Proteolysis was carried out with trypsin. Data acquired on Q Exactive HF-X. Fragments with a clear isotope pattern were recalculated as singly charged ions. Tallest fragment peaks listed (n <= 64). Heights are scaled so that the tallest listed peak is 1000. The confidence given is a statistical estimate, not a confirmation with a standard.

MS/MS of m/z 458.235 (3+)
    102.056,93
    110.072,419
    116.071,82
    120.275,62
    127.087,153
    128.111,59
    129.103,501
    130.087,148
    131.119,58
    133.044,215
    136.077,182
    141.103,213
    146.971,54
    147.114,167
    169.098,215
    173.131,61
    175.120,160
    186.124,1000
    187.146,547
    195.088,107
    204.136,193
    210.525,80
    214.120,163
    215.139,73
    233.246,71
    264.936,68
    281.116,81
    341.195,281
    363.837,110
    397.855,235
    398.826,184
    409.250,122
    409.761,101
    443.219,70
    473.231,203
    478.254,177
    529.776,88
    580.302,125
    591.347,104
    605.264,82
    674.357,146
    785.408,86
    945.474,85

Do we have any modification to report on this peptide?
Modified: yes (carbamidomethylation on C5).

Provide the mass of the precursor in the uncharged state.
The expression (m/z − 1.00728) × 3 evaluates to 1371.683 Da.

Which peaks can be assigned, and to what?
a2 (186.12), int TL-CO (187.15), y1-H2O (129.10), imm(H) (110.07), y3 (341.20), imm(C(cam)) (133.04), y8²⁺ (473.23), y2 (204.14), y4 (478.25), y1 (147.11), b2 (214.12), y1-NH3 (130.09), y10²⁺ (580.30), int GH (195.09), y5 (591.35), y9²⁺ (529.78), y7 (785.41), int TL (215.14)

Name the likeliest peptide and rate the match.
1. NVTLC[Carbamidomethyl]GHLHHGK 99%